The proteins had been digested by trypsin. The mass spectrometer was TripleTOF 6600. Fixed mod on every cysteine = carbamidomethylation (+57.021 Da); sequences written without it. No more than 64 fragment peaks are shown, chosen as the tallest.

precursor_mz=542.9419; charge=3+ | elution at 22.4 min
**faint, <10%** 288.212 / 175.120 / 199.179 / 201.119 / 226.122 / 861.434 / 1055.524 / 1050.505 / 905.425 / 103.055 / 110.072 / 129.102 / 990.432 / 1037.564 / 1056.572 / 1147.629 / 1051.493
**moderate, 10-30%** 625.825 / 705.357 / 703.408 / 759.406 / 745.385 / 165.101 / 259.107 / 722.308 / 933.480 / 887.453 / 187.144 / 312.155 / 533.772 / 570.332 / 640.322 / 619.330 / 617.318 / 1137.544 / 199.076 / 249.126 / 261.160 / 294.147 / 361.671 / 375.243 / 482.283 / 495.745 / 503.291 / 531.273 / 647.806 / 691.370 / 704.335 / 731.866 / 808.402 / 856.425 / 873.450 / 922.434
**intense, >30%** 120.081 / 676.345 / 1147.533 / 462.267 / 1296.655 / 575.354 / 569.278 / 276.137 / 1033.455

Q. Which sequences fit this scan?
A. FQTIFENQHGHIR
Confidence: 99%

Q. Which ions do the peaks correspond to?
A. immonium H at 110.072 | immonium F at 120.081 | y1 at 175.120 | b2-NH3 at 259.107 | b2 at 276.137 | y4 at 482.283 | y8^2 at 495.745 | y9^2 at 569.278 | y10-NH3^2 at 617.318 | b5-H2O at 619.330 | y10^2 at 625.825 | y11^2 at 676.345 | y12-NH3^2 at 731.866 | y7 at 861.434 | y9 at 1137.544
Likely also present: ESLPEHETQLSSIR [z=3] - y4 at 462.267 | y5 at 575.354 | y6 at 703.408 | y11 at 1296.655